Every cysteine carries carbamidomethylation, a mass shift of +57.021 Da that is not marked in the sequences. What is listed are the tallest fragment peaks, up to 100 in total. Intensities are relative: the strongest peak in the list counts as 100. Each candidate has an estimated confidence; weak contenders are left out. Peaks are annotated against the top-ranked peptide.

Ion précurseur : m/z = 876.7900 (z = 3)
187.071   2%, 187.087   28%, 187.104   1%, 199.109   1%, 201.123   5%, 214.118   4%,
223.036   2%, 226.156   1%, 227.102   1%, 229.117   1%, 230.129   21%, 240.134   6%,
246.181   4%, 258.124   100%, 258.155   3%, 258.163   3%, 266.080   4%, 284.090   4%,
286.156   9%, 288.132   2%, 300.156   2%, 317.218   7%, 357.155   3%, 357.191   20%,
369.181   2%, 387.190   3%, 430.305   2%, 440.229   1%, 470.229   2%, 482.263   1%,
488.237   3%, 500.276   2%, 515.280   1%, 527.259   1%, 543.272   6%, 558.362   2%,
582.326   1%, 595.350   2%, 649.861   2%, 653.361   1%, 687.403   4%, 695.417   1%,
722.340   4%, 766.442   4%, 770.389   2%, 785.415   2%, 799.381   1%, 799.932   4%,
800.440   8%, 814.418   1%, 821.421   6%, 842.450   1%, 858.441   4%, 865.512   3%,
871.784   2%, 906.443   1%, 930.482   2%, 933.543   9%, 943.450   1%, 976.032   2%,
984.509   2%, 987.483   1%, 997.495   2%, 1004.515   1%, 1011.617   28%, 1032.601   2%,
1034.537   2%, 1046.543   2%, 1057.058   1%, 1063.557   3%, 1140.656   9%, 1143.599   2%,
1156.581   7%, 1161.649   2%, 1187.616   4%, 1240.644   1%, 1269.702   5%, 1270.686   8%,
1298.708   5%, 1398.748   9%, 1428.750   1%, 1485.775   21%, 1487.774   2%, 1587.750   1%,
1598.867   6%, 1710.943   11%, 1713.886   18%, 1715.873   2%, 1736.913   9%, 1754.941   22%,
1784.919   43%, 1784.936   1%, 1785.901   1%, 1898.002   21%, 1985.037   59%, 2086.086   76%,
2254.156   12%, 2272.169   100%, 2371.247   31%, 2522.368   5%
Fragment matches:
187.071,int. AD
199.109,int. EP-CO
201.123,int. SL
226.156,int. PK
227.102,int. EP
229.117,int. DL
230.129,a2+
246.181,y2+
258.124,b2+
286.156,int. WV
288.132,int. WT
300.156,int. LAD
317.218,y3+
357.191,b3+
430.305,y4+
515.280,a4+
543.272,b4+
558.362,y5+
582.326,int. PKVEQ
687.403,y6+
799.932,y14++
800.440,y14++ isotope
984.509,y18-NH3++
1011.617,y9+
1034.537,y19-H2O++
1140.656,y10+
1156.581,b20++
1269.702,y11+
1398.748,y12+
1485.775,y13+
1598.867,y14+
1713.886,y15+
1784.936,y16+
1898.002,y17+
1985.037,y18+
2086.086,y19+
2254.156,y20-H2O+
2272.169,y20+
2371.247,y21+
Match: AWVWTSLADLSEEEPKVEQLAVK (0.99)
Molecular formula: C120H186N28O38
Monoisotopic mass: 2627.3483 Da
Matched intensity: 70%
Bonds covered: 18 of 22
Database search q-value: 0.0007
From protein: RanBD1 domain-containing protein (NEMVEDRAFT_v1g55822, A7SEF1)
Species: Nematostella vectensis
Measured neutral mass: 2627.348 Da

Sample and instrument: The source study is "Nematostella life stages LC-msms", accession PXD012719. The sample derives from Nematostella vectensis. Proteins were cut into peptides with trypsin. Analysis was carried out on Q Exactive. Processing: isotope clusters collapsed and converted to charge 1; other peaks left as measured.